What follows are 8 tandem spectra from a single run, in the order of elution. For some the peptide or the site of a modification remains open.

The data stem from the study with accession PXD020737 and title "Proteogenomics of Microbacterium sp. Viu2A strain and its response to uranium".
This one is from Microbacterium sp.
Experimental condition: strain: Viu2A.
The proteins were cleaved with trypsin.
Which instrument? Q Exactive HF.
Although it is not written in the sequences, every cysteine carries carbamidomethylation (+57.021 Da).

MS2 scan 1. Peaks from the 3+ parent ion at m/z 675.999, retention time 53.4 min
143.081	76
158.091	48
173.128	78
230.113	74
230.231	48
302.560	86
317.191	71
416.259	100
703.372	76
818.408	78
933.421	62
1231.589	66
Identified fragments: y4 416.259, y8 818.408, b2 143.081, y7 703.372, b3 230.113, y3 317.191, y12 1231.589, y9 933.421, y1-17 158.091
Peptide call: AASLTVDHGLQDDSAEVAAR
Confidence: strong
Close rivals: nothing close
Mods: none | Calculated monoisotopic mass: 2024.9763 Da | Residues whose order the peaks leave open: L4-H8, G9-Q11, S14-E16, A18-R20

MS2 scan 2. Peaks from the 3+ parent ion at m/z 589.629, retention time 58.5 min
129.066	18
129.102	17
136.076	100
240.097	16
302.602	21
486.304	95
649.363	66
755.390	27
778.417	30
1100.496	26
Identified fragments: imm. Y 136.076, y4 486.304, y5 649.363, y6 778.417, y12^2+ 755.390, b9-18 1100.496, b2-18 240.097
Peptide call: EQLSRDPYEYPTLR
Confidence: strong
Close rivals: nothing close
Mods: none | Calculated monoisotopic mass: 1765.8635 Da | Residues whose order the peaks leave open: E1-Q2, L3-Y8, P11-R14

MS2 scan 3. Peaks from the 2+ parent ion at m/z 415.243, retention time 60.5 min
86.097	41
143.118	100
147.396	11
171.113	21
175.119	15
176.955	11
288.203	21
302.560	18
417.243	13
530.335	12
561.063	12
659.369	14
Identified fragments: a2 143.118, imm. L/I 86.097, b2 171.113, y2 288.203, y1 175.119, y5 659.369, y3 417.243, y4 530.335
Peptide call: GLEIEIR
Confidence: strong
Close rivals: AVELLER (very weak)
Another sequence also explains some of the peaks.
Mods: none | Calculated monoisotopic mass: 828.4705 Da | Residues whose order the peaks leave open: G1-L2

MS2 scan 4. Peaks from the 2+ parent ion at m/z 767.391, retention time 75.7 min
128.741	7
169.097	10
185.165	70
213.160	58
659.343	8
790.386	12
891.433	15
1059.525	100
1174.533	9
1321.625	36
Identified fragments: y11 1059.525, a2 185.165, b2 213.160, y13 1321.625, y9 891.433, y8 790.386, int. PA 169.097, y12 1174.533, y7 659.343
Peptide call: IVFDPATMSARPAAS
Confidence: strong
Close rivals: nothing close
Mods: none | Calculated monoisotopic mass: 1532.7657 Da | Residues whose order the peaks leave open: I1-V2, P5-A6, S9-S15

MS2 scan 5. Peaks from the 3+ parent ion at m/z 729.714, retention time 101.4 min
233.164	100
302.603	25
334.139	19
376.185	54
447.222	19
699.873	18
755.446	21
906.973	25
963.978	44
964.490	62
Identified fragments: a2 233.164, b3 376.185, y17^2+ 963.978, y7 755.446, int. FDA 334.139, b4 447.222, y12^2+ 699.873
Peptide call: IFDALNDVEQMRPAIEAVR
Confidence: strong
Close rivals: nothing close
Mods: none | Calculated monoisotopic mass: 2186.1154 Da | Residues whose order the peaks leave open: I1-F2, L5-D7, V8-R12, P13-R19

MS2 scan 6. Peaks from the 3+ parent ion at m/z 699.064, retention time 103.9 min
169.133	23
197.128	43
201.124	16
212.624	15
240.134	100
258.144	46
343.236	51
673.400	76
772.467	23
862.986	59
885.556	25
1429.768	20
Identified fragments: b3-18 240.134, y6 673.400, y16^2+ 862.986, b3 258.144, int. PV 197.128, y8 885.556, y7 772.467, int. PV-28 169.133, y13 1429.768, b2 201.124
Peptide call: ISGLPVVDDEGKLVGIITNR
Confidence: strong
Close rivals: nothing close
Mods: none | Calculated monoisotopic mass: 2094.1685 Da | Residues whose order the peaks leave open: I1-S2, P5-V7, D8-K12, G15-R20

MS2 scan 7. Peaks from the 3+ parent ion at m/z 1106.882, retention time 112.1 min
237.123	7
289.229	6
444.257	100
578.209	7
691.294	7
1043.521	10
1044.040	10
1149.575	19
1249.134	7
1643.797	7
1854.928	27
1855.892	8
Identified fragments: y4 444.257, y20^2+ 1149.575, y18^2+ 1043.521, b6-18 691.294, b5-18 578.209, y22^2+ 1249.134, a2 237.123
Peptide call: TYESDLLAQPDPTTFQTLPWRGEIDPTAR
Confidence: weak
Close rivals: nothing close

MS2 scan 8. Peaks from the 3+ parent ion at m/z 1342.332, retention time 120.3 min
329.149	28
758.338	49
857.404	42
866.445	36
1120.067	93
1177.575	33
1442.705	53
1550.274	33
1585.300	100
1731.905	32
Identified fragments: y20^2+ 1120.067, b7 758.338, b8 857.404, y21^2+ 1177.575
Peptide call: VSDAEQQVATLTSELVDAPQPDGEEAPSRQQFEAILR
Confidence: weak
Close rivals: nothing close